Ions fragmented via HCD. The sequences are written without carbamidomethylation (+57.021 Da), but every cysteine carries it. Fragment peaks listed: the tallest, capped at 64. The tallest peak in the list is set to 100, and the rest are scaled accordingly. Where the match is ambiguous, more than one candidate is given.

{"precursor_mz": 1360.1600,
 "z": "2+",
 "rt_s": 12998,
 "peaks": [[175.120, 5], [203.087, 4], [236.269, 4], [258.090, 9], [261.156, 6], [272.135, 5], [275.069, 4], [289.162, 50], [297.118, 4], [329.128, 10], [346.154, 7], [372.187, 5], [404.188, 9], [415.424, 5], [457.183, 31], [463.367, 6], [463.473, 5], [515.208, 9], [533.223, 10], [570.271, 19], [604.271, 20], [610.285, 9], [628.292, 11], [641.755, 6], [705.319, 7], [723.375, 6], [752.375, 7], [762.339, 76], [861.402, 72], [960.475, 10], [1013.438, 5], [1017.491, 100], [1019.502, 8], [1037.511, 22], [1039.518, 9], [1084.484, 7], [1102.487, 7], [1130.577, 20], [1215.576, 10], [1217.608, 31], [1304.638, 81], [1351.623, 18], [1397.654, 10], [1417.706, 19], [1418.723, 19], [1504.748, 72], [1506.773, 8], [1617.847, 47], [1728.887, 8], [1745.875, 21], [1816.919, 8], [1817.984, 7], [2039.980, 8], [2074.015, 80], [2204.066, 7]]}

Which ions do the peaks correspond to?
y1 = 175.12, y2 = 289.16, y3 = 404.19, y4 = 533.22, y5 = 604.27, y6 = 705.32, y7 = 762.34, y8 = 861.40, y9 = 960.48, y10 = 1017.49, y11 = 1130.58, y12 = 1217.61, y13 = 1304.64, y14 = 1417.71, y15 = 1504.75, y16 = 1617.85, y17 = 1745.88, y18 = 1816.92, y20 = 2074.02, y20(2+) = 1037.51, b11 = 1102.49, b12 = 1215.58, y2-NH3 = 272.14, y17-NH3 = 1728.89, b7-H2O = 628.29, b11-H2O = 1084.48, b14-H2O = 1397.65, int. PC = 258.09, int. PCA = 329.13, int. PCAQ = 457.18, int. PCAQL = 570.27

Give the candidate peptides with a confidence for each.
ALSGSTEPCAQLSISSIGVVGTAEDNR
Posterior probability: 0.99